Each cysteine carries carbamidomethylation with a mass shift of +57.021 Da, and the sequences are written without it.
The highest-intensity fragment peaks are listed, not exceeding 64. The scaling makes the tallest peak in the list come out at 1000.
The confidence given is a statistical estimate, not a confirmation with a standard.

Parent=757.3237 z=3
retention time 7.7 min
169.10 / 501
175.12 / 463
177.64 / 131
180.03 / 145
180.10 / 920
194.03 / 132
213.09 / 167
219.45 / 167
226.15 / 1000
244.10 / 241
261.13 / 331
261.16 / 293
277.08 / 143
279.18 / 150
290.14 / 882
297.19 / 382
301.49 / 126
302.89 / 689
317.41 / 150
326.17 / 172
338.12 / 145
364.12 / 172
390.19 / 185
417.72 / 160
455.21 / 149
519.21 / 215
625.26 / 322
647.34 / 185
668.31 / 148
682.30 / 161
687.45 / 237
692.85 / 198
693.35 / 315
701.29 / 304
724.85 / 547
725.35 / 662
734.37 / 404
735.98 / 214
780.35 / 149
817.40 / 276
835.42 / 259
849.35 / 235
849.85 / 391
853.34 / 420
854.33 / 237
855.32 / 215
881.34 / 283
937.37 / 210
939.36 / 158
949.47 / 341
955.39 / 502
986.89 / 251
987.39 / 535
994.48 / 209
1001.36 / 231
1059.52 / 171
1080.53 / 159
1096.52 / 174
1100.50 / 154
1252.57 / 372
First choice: APKPDGPGGGPGGSHM[+15.9949]GGN[+0.9840]YGDDR, 0.80
Assignments: [(169.10, "b2"), (175.12, "y1"), (279.18, "b3-H2O"), (290.14, "y2"), (297.19, "b3"), (625.26, "y5"), (701.29, "y22 3+"), (849.35, "y19-CH4SO 2+"), (849.85, "y19-CH4SO 2+ isotope"), (854.33, "y8"), (881.34, "y19 2+"), (955.39, "y21-CH4SO 2+"), (987.39, "y21 2+"), (1001.36, "y9"), (1252.57, "b15-NH3")]

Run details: This sample is of Mus musculus origin. The sample: genotype: wild type; treatment: anti-MCCA antibody pull-down. Protein cleavage by trypsin. Peptides were fragmented with HCD and the spectra were recorded on Q Exactive.